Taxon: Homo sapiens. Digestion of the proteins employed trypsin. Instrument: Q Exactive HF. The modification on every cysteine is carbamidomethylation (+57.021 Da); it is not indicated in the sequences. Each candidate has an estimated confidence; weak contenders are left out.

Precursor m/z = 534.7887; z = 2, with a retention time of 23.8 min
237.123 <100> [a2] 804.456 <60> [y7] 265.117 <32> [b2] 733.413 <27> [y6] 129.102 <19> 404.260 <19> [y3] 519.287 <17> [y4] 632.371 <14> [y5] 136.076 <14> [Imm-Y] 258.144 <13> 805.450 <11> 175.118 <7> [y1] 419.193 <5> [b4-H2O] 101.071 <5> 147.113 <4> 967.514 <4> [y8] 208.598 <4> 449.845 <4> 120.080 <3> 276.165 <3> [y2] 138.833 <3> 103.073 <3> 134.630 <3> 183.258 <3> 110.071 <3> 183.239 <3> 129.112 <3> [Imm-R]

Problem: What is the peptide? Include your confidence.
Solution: TYATIDKTR (near certain)

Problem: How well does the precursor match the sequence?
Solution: Theory gives m/z 534.7878; the error is then +1.6 ppm.